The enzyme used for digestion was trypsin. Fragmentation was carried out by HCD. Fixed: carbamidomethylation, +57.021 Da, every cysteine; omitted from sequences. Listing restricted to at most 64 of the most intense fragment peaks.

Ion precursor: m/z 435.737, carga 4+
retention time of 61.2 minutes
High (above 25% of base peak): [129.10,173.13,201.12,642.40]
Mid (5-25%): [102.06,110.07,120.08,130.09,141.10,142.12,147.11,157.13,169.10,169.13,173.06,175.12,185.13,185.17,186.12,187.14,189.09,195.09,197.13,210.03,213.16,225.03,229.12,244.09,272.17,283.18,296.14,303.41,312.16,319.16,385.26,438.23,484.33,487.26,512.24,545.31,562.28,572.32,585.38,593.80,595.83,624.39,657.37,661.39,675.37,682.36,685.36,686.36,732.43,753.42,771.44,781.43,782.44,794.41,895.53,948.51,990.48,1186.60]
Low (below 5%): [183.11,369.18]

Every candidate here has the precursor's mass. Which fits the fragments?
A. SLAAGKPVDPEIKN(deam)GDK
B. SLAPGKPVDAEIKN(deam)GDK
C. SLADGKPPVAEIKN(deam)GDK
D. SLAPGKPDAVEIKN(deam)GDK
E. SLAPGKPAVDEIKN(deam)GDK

Best fit: B

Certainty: secure, 98%
Fragment matches: immonium E at 102.06, y1-H2O at 129.10, y1-NH3 at 130.09, y1 at 147.11, a2 at 173.13, b2-H2O at 183.11, b2 at 201.12, internal-PGK at 283.18, internal-PVD at 312.16, y3 at 319.16, y8++ at 438.23, internal-PVDAE at 512.24, y5 at 562.28, y11++ at 593.80, y6 at 675.37, y13++ at 686.36, y9 at 990.48, y11 at 1186.60